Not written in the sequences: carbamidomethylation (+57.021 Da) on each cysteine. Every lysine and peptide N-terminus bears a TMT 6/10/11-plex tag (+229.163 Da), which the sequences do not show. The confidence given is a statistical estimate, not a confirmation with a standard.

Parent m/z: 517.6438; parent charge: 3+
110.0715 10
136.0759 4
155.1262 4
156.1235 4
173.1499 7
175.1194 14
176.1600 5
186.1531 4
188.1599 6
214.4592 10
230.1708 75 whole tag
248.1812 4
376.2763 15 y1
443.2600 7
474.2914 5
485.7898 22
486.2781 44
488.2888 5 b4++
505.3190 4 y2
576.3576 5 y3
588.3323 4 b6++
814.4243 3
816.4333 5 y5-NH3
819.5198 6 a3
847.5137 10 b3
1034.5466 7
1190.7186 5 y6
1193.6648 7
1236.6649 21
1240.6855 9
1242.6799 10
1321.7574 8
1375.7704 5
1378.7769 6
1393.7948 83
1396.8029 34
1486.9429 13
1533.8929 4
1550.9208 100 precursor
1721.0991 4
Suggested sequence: MKEQAEK
Chance of being right: 90%
Modified residues: only the fixed ones
Chemical formula: C59[13C]12H122N13[15N]3O19S
Monoisotopic mass: 1549.9106 Da
Bonds covered: 5 of 6
Protein match: CWF19-like protein 2 (CWF19L2, Q2TBE0)
Location: 240-246
Measured neutral mass: 1549.910 Da
Residues whose order the peaks leave open: K2-E3

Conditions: This sample is of Homo sapiens origin. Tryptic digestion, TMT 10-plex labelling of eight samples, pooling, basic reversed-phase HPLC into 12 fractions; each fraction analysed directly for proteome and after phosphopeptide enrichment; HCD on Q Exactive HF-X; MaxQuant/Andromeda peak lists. Recorded for this sample: strain: iPSC line with NKX2-1 GFP and SFTPC tdTomato reporters; material: iPSC-derived alveolar epithelial type 2 cells; genotype: doxycycline-inducible KRAS G12D in AAVS1; extract: whole proteome; tmt mix: doxycycline vs vehicle. The proteins had been digested by trypsin. Measurements were performed with Q Exactive HF-X as the instrument. Note that fragments of known charge are reported as if singly charged.